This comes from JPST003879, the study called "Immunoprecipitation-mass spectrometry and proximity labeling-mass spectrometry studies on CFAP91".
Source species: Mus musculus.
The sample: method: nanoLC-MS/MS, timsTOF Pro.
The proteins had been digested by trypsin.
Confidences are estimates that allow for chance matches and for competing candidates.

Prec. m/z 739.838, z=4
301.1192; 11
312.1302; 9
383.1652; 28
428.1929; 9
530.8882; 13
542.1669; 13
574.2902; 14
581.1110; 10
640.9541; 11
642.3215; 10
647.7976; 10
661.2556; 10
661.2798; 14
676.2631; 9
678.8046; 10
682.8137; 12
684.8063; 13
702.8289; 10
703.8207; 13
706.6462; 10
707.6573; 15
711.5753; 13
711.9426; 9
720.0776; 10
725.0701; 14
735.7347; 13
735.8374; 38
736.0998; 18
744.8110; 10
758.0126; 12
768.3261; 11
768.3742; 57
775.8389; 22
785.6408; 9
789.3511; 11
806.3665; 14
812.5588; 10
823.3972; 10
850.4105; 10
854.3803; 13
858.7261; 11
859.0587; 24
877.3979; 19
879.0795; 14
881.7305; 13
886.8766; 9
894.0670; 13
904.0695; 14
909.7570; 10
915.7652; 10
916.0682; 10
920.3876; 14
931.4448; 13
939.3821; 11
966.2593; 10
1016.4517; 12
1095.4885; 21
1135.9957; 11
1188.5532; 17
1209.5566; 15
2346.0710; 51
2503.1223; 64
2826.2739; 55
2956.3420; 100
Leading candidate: (cam)-GPNGASAGVAAQHSQC(cam)FAAWYGHC(cam)PGLK
Match confidence: less likely
Labelled peaks: 383.1652 b4; 428.1929 internal C(cam)PGL; 706.6462 y18³⁺; 775.8389 b16²⁺; 858.7261 y24³⁺; 859.0587 y24³⁺ M+1; 931.4448 y8; 1135.9957 y20-NH3²⁺; 1188.5532 y10; 2503.1223 y23